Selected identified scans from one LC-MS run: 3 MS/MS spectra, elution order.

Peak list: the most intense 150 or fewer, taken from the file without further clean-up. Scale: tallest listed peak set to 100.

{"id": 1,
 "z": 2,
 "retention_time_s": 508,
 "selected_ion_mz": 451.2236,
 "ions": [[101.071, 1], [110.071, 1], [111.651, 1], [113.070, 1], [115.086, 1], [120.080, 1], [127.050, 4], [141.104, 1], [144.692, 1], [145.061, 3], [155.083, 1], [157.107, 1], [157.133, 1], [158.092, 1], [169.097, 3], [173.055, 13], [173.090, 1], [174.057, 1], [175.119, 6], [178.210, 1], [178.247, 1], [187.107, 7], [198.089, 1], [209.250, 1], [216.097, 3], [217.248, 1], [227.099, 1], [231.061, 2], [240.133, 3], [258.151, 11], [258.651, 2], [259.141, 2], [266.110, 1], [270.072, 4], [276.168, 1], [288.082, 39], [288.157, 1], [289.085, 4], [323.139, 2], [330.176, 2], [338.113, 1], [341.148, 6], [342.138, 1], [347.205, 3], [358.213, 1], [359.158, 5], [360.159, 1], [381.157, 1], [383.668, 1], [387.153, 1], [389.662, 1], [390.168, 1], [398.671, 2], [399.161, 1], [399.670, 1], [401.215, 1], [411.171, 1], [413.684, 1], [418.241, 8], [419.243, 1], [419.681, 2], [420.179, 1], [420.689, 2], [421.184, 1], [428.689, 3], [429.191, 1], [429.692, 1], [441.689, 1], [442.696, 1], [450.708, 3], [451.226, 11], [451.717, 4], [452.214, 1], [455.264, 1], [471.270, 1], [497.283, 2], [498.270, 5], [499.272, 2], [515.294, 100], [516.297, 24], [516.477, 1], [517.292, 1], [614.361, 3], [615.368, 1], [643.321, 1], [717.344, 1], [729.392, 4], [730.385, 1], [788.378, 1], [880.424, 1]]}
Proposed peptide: GDDVPAATR - high
Assignments: y1 = 175.119 | y2 = 276.168 | y3 = 347.205 | y4 = 418.241 | y5 = 515.294 | y5++ = 258.151 | y6 = 614.361 | y7 = 729.392 | b2 = 173.055 | b3 = 288.082 | b4 = 387.153 | y1-H2O = 157.107 | y1-NH3 = 158.092 | y2-NH3 = 259.141 | y3-NH3 = 330.176 | y4-NH3 = 401.215 | y5-H2O = 497.283 | y5-NH3 = 498.270 | b3-H2O = 270.072 | a2 = 145.061 | a4 = 359.158 | parent++ = 451.226 | int(PA-CO) = 141.104 | int(PA) = 169.097 | int(DD) = 231.061 | int(PAA) = 240.133 | b2 13C = 174.057 | y5++ 13C = 258.651 | b3 13C = 289.085 | a4 13C = 360.159 | y4 13C = 419.243 | y5-NH3 13C = 499.272 | y5 13C = 516.297 | y6 13C = 615.368

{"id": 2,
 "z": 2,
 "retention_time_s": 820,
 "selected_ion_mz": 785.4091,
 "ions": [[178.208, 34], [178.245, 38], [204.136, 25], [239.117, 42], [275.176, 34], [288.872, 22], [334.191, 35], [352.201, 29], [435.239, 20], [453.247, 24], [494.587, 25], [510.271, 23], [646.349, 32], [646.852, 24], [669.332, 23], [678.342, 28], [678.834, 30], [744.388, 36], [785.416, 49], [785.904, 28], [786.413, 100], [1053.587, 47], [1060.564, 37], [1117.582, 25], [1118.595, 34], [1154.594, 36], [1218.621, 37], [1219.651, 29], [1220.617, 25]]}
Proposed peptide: LTHTGPGVLSM[+15.9949]ANAGK - fairly high
Assignments: y2 = 204.136 | y3 = 275.176 | y11 = 1060.564 | y12 = 1117.582 | y13 = 1218.621 | y14++ = 678.342 | b3 = 352.201 | b4 = 453.247 | b5 = 510.271 | y14-CH4SO++ = 646.349 | y14-H2O++ = 669.332 | b3-H2O = 334.191 | b4-H2O = 435.239 | parent++ = 785.416 | int(TH) = 239.117 | y14-CH4SO++ 13C = 646.852 | y12 13C = 1118.595

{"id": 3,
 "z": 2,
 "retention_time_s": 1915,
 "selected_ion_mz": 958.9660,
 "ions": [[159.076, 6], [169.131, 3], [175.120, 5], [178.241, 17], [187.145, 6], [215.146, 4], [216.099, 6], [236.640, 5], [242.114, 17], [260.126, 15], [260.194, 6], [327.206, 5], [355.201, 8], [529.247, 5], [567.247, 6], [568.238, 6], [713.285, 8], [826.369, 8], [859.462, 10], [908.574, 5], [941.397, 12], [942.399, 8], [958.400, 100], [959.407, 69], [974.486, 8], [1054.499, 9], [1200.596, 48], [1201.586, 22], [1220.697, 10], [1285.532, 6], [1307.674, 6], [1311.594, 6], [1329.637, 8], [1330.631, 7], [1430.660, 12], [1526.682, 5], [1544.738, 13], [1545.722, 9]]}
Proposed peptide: SATINTEPEDAHYLDLK - high
Assignments: y2 = 260.194 | y7 = 859.462 | y8 = 974.486 | y10 = 1200.596 | y11 = 1329.637 | y12 = 1430.660 | y13 = 1544.738 | b2 = 159.076 | b3 = 260.126 | y11-H2O = 1311.594 | y13-H2O = 1526.682 | b3-H2O = 242.114 | b4-H2O = 355.201 | int(NT) = 216.099 | int(PEDAHY) = 713.285 | y11 13C = 1330.631

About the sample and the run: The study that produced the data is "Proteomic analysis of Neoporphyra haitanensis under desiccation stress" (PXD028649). Source species: Pyropia haitanensis. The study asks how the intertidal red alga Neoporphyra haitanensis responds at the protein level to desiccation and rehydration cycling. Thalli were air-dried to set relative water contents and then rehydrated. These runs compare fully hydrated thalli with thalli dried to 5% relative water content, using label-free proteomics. Sample details: material: thalli; treatment: hydrated (control). Protease used: trypsin. Instrument: Orbitrap Fusion Lumos; fragmentation: HCD.